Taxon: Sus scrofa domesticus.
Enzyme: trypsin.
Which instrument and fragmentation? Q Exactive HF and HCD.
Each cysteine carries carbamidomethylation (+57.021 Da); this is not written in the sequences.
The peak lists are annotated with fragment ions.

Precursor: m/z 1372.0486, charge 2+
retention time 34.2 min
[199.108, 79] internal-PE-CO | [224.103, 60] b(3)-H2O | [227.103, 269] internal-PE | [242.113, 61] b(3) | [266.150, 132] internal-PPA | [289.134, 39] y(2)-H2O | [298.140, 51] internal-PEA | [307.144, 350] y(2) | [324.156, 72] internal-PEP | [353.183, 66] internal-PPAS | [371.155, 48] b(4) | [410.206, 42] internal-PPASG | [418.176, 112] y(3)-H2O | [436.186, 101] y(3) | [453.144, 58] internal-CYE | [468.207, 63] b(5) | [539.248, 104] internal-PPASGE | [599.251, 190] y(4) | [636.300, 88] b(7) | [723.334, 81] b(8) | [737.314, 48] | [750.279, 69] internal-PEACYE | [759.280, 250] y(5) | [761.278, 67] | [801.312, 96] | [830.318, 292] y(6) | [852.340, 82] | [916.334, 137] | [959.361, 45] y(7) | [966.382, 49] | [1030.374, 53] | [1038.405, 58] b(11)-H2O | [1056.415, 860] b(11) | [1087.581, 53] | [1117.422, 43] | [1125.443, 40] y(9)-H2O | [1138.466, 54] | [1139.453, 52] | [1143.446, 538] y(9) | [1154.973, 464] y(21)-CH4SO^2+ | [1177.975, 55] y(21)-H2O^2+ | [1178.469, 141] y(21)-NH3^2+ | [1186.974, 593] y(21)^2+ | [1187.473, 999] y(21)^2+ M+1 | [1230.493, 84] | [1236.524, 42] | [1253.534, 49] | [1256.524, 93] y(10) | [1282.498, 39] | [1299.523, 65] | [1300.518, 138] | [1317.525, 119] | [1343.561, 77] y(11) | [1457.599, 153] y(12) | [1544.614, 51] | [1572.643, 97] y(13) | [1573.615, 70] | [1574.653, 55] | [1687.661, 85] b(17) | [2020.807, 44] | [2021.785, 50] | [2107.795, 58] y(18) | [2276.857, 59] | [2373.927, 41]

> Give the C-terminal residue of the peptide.
Lysine (K)

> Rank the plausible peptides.
1. GSPEPPASGEM[Oxidation]DDNSLSPEACYECK [99%]

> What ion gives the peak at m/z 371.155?
m/z 371.155 is identified as b(4), representing the first 4 residues (GSPE), charge 1+.